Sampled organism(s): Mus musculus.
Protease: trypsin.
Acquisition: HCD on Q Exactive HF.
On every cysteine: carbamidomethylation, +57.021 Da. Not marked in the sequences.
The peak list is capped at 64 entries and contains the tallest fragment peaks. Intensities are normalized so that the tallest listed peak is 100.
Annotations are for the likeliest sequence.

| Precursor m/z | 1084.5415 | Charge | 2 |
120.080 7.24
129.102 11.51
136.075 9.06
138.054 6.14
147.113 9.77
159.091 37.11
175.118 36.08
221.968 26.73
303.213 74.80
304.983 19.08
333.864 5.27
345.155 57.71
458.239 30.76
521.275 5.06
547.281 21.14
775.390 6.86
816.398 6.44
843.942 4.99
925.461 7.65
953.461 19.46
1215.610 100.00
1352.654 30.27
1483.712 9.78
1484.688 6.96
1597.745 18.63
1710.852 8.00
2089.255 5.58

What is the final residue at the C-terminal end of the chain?
Arginine, R.

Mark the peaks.
159.091 imm W, 175.118 y1, 303.213 y2, 345.155 b3, 458.239 b4, 547.281 y4, 775.390 y6, 816.398 b7, 925.461 a8, 953.461 b8, 1215.610 y10, 1352.654 y11, 1483.712 y12, 1597.745 y13, 1710.852 y14

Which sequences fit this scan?
TGWLINMHPTEILDEDKR
Est. probability: 0.99

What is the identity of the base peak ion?
The ion observed at m/z 1215.610 is y10. It represents the last 10 residues (PTEILDEDKR), charge 1+.